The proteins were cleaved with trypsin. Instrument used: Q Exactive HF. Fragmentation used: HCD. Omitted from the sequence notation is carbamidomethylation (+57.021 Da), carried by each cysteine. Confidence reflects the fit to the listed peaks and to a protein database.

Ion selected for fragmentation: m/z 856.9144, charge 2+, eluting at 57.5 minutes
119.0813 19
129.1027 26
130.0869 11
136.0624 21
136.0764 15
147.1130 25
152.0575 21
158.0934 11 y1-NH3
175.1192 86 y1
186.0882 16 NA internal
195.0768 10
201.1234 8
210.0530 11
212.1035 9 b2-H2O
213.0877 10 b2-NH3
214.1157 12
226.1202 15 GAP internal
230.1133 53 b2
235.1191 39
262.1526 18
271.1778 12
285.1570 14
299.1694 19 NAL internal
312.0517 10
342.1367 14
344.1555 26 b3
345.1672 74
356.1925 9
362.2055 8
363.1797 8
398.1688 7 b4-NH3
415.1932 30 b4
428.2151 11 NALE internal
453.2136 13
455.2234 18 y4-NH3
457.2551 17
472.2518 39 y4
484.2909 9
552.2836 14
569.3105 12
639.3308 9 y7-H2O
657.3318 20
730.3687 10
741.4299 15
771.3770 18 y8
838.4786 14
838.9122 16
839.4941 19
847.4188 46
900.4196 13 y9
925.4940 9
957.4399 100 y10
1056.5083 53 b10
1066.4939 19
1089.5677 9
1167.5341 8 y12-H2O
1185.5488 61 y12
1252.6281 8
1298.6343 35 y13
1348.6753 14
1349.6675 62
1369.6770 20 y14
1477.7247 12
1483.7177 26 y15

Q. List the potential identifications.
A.
#1 TQNALEVGENGGAPAER (near certain, 99%)